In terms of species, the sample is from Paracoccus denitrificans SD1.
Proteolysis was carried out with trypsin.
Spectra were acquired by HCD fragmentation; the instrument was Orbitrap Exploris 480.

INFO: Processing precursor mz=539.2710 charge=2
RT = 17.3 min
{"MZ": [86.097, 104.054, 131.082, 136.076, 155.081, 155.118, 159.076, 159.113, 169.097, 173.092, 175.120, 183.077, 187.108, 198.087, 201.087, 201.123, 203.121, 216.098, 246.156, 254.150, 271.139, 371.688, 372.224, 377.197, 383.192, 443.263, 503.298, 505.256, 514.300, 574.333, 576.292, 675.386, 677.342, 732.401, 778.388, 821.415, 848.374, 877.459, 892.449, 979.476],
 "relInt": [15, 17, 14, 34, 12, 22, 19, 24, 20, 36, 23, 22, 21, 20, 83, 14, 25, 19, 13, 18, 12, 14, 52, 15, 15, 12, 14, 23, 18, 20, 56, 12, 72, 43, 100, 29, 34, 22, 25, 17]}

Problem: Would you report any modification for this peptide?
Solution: No reportable modification.

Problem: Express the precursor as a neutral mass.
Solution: 1076.527 Da, the result of (m/z minus 1.00728) times 2.

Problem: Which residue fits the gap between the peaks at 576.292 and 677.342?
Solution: Between the peaks lies a gap of 101.050, matching threonine (T), for which the residue mass is 101.048.

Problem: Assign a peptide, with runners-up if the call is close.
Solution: EAVTTAQMAR (99%)

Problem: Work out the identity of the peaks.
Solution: {"104.054": "immonium M", "173.092": "a2", "175.120": "y1", "183.077": "b2-H2O", "201.087": "b2", "201.123": "int VT", "246.156": "y2", "377.197": "y3", "383.192": "b4-H2O", "505.256": "y4", "576.292": "y5", "677.342": "y6", "778.388": "y7", "877.459": "y8"}

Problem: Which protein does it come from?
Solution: Thiazole synthase (thiG, A1AY12), residues 75 to 84.

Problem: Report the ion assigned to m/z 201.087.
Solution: Peak at m/z 201.087, assigned b2: the first 2 residues (EA), charge 1+.